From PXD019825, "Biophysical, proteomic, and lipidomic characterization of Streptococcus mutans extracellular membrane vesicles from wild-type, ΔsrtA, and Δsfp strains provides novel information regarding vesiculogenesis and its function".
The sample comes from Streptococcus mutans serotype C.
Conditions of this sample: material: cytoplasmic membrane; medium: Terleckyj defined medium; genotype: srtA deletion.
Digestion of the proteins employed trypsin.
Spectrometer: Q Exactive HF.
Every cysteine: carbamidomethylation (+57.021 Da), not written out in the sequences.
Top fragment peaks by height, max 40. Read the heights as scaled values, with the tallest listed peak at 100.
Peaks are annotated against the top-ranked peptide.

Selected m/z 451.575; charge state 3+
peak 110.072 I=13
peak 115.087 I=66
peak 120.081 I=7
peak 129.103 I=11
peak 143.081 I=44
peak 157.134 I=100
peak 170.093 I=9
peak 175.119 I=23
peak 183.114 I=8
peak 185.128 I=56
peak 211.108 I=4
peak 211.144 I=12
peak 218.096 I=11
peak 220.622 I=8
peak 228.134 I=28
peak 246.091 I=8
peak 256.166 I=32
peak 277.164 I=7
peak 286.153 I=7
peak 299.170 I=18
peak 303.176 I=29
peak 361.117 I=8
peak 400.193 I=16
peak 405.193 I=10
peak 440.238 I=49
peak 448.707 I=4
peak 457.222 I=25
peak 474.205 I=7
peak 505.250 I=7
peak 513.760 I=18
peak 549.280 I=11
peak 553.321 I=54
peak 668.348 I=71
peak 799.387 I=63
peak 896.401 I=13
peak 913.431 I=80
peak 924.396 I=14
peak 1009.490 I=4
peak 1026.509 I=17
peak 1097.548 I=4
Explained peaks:
imm. H: 110.07
a2: 115.09
b2: 143.08
int(AL-CO): 157.13
y1: 175.12
int(AL): 185.13
int(NM-CO): 218.10
y3²⁺: 220.62
int(LN): 228.13
int(NM): 246.09
b3: 256.17
y4²⁺: 277.16
y2-NH3: 286.15
int(ALN): 299.17
y2: 303.18
int(NMD): 361.12
y6²⁺: 400.19
y3: 440.24
y7-NH3²⁺: 448.71
y7²⁺: 457.22
int(LNMD): 474.21
y8-NH3²⁺: 505.25
y8²⁺: 513.76
y9²⁺: 549.28
y4: 553.32
y5: 668.35
y6: 799.39
y7-NH3: 896.40
y7: 913.43
y8-NH3: 1009.49
y8: 1026.51
y9: 1097.55
Best match: AALALNMDIHQR - 99%
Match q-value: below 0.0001 | Organism: Streptococcus mutans | Neutral mass: 1351.703 Da | Order taken from the database: none